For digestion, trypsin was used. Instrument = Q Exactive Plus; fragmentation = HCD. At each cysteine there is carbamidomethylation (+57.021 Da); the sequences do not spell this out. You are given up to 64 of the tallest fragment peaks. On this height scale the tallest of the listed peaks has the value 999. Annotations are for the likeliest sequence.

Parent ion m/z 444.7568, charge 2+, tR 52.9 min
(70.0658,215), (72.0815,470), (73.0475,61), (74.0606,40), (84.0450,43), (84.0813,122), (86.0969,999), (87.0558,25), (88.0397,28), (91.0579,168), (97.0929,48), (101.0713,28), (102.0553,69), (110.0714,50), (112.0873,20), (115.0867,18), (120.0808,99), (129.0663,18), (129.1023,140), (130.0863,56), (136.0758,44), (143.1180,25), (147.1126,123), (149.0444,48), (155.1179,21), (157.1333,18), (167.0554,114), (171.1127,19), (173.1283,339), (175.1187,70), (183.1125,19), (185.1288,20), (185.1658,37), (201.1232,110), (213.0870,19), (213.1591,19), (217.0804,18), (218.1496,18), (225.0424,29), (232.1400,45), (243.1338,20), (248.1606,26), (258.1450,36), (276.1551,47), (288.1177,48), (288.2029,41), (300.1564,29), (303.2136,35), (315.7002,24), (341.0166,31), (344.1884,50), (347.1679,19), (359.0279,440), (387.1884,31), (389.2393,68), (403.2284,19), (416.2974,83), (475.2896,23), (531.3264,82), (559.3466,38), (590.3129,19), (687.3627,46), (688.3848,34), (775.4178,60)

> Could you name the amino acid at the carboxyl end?
Residue: lysine (K).

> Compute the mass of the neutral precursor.
Subtract 1.00728 from the m/z and multiply the result by 2: 887.499 Da.

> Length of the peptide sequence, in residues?
It has 8 residues.

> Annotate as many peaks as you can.
147.1126 is y1 +K, 276.1551 is y2 +E, 389.2393 is y3 +L, 559.3466 is y5 +AV, 688.3848 is y6 +E, 775.4178 is y7 +S, 201.1232 is b2 +LS, 129.1023 is y1-H2O, 130.0863 is y1-NH3, 258.1450 is y2-H2O, 183.1125 is b2-H2O, 173.1283 is a2, 143.1180 is internal-AV-CO, 171.1127 is internal-AV, 185.1658 is internal-VL-CO, 213.1591 is internal-VL, 217.0804 is internal-SE, 243.1338 is internal-LE, 288.1177 is internal-SEA, 300.1564 is internal-EAV, 387.1884 is internal-SEAV, 72.0815 is immonium V, 84.0450 is immonium E-H2O, 84.0813 is immonium K-NH3, 86.0969 is immonium L/I, 102.0553 is immonium E

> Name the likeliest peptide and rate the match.
LSEAVLEK
Assignment confidence: 0.99

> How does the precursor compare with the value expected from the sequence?
A theoretical m/z of 444.7555 puts the error at +3.0 ppm.

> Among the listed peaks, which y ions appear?
y1, y2, y3, y5, y6 and y7.

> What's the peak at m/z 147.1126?
You are looking at y1 at m/z 147.1126, which corresponds to the last residue (K), charge 1+.

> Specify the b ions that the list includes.
b2.